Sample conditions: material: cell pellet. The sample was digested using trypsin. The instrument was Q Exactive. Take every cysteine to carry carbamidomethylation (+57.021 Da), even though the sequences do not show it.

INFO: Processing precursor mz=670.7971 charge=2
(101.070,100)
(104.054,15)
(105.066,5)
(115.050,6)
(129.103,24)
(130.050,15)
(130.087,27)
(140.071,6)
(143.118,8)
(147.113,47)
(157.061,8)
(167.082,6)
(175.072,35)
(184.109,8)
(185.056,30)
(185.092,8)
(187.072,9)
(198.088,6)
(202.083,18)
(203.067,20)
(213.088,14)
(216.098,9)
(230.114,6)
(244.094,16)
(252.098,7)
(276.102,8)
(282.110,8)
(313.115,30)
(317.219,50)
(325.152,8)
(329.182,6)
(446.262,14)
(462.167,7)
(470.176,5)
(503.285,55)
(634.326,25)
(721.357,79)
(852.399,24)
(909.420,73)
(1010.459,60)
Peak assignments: 147.11 (y1+), 317.22 (y3+), 446.26 (y4+), 503.29 (y5+), 634.33 (y6+), 721.36 (y7+), 852.40 (y8+), 909.42 (y9+), 1010.46 (y10+), 203.07 (b2+), 129.10 (y1-H2O+), 130.09 (y1-NH3+), 185.06 (b2-H2O+), 313.12 (b3-H2O+), 175.07 (a2+), 187.07 (int. GE), 198.09 (int. SQ-H2O), 216.10 (int. SQ), 230.11 (int. QT), 244.09 (int. GEG), 276.10 (int. GMS), 101.07 (immonium Q), 104.05 (immonium M)
Plausible peptides:
1. DSQTGMSMGEGIK (99%)
Matched intensity: 84% | Backbone bonds with an ion: 10 of 12 | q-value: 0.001 | Protein: ATP synthase subunit C (FUT82_06435, A0A0B7GQS0) | Location: 22-34 | Observed mass: 1339.580 Da | Order not fixed by the main ion series: D1-S2, G11-I12